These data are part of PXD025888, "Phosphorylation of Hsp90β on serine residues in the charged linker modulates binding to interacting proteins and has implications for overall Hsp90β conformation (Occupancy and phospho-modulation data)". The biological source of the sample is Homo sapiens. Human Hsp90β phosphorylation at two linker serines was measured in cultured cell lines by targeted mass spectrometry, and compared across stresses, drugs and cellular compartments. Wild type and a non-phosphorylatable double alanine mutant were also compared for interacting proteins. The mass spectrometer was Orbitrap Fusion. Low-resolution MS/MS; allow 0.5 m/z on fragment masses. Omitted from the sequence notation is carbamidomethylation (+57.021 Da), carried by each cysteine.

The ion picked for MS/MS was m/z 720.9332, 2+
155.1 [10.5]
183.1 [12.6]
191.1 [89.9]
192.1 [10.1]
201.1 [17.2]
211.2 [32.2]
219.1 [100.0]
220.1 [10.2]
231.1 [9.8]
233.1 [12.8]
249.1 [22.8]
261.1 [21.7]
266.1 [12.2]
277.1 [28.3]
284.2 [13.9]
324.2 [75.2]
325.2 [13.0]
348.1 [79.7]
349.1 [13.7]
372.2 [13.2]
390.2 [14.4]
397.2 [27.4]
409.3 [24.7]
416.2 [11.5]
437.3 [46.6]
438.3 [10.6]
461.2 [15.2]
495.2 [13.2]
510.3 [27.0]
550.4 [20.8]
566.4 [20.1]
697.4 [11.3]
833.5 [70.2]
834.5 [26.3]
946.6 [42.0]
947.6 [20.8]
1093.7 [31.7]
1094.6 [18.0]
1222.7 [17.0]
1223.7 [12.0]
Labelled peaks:
mz,ion
155.1,y1 +K[Label:13C(6)15N(2)]
284.2,y2 +E
397.2,y3 +I
510.3,y4 +L
833.5,y7 +LPL
946.6,y8 +L
1093.7,y9 +F
1222.7,y10 +E
219.1,b2 +FA
348.1,b3 +E
495.2,b4 +F
266.1,y2-H2O
201.1,b2-H2O
191.1,a2
834.5,y7 isotope
947.6,y8 isotope
1094.6,y9 isotope
1223.7,y10 isotope
Candidates, best first: {"FAEFLLPLLIEK[Label:13C(6)15N(2)]": 0.99}
Modifications: a heavy SILAC label on K12 | Molecular formula: C66[13C]6H113N11[15N]2O17 | Calculated mass: 1439.8519 Da | Bond coverage: 8 of 11 | Species: Homo sapiens | Stretches of unproven order: F1-A2, L6-L8